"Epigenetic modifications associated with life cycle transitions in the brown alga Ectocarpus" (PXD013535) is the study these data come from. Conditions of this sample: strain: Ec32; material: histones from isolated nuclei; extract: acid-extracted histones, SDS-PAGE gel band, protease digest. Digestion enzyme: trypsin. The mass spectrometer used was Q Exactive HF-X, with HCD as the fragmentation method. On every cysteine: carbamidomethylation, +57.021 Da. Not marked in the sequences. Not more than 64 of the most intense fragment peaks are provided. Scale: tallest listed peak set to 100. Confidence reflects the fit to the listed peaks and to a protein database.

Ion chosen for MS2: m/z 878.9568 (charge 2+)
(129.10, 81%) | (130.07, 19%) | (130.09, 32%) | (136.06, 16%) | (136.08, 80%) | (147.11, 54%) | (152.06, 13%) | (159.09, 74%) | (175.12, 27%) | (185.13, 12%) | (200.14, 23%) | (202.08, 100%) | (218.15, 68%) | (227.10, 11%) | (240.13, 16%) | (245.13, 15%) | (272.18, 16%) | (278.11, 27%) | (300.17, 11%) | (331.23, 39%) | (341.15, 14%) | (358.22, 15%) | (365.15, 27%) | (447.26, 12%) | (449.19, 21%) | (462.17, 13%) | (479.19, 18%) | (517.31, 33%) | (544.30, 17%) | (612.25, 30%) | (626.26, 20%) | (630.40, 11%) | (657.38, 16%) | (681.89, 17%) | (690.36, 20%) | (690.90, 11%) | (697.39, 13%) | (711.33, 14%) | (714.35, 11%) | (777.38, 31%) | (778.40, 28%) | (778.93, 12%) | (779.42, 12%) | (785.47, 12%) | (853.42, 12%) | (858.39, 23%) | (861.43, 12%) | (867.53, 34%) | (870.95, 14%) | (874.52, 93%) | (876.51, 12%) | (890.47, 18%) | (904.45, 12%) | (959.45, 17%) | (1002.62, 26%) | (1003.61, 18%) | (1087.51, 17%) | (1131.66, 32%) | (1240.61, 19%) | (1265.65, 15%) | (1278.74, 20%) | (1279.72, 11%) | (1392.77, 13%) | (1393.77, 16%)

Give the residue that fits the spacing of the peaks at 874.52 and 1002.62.
Peak-to-peak difference 128.10; matches lysine (K), residue mass 128.09.

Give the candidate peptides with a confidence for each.
SNYNFEKPFLWLAK [99%]

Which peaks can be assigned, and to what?
y1 147.11, y2 218.15, y3 331.23, y4 517.31, y5 630.40, y7 874.52, y8 1002.62, y9 1131.66, y11 1392.77, b2 202.08, b3 365.15, b4 479.19, b5 626.26, b10 1240.61, y1-H2O 129.10, y1-NH3 130.09, y2-H2O 200.14, b4-NH3 462.17, internal-LA 185.13, internal-PF 245.13, internal-LW-CO 272.18, internal-NY 278.11, internal-LW 300.17, internal-PFL 358.22, internal-PFLW 544.30, internal-PFLWL 657.38, immonium Y 136.08, immonium W 159.09, y11 isotope 1393.77

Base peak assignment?
m/z 202.08 represents b2, namely the first 2 residues (SN), charge 1+.

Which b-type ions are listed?
b2, b3, b4, b5 and b10.

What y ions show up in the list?
y1, y2, y3, y4, y5, y7, y8, y9 and y11.